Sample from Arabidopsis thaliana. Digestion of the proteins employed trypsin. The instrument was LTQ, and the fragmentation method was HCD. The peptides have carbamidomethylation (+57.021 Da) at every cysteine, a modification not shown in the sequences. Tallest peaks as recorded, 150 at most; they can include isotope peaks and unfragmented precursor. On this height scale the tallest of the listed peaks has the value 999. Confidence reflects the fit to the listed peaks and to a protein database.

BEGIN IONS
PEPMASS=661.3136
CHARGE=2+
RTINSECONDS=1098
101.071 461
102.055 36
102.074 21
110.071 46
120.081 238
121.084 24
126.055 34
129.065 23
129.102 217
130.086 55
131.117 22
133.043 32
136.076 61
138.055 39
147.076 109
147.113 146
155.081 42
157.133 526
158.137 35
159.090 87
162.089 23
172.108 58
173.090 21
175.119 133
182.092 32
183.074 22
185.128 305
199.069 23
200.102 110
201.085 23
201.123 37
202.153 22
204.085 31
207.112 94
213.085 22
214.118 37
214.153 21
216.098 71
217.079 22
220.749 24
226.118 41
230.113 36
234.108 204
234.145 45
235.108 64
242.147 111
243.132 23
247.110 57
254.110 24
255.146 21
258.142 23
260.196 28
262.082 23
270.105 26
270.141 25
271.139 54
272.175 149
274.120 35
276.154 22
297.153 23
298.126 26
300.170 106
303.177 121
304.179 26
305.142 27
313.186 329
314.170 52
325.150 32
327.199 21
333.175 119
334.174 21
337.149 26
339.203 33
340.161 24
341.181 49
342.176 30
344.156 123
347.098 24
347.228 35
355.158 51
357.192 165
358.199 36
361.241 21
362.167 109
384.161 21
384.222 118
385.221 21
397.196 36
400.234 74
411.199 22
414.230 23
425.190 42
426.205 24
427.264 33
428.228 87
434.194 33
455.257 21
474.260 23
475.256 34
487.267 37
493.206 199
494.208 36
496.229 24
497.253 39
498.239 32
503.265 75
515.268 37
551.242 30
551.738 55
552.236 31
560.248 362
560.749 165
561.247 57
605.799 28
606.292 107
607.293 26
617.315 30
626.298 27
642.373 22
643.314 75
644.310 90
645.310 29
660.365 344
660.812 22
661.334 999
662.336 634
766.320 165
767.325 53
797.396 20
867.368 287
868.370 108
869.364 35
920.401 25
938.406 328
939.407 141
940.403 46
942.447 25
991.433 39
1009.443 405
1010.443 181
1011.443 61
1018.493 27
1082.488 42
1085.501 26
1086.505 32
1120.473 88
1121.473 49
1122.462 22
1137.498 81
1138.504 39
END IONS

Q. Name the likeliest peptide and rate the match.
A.
#1 ALQAATCLCGEK	near certain

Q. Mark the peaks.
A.
101.071,imm. Q
102.055,imm. E
102.074,imm. Q iso1
129.102,y1-H2O
130.086,y1-NH3
133.043,imm. C(cam)
147.113,y1
155.081,int(AT-H2O)
157.133,a2
158.137,a2 iso1
172.108,int(QA-CO)
173.090,int(AT)
185.128,b2
200.102,int(QA)
214.153,int(LQ-CO)
242.147,int(LQ)
258.142,y2-H2O
271.139,int(QAA)
274.120,int(CL)
276.154,y2
313.186,b3
333.175,y3
347.098,int(CGE)
384.222,b4
427.264,a5
455.257,b5
493.206,y4
494.208,y4 iso1
560.248,y10-H2O²⁺
560.749,y10-H2O²⁺ iso1
561.247,y10-H2O²⁺ iso2
606.292,y5
607.293,y5 iso1
766.320,y6
767.325,y6 iso1
867.368,y7
868.370,y7 iso1
920.401,y8-H2O
938.406,y8
939.407,y8 iso1
940.403,y8 iso2
991.433,y9-H2O
1009.443,y9
1010.443,y9 iso1
1011.443,y9 iso2
1120.473,y10-NH3
1121.473,y10-NH3 iso1
1137.498,y10
1138.504,y10 iso1

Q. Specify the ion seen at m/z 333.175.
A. The signal at m/z 333.175 corresponds to y3, namely the last 3 residues (GEK), charge 1+.

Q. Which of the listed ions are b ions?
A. b2, b3, b4 and b5.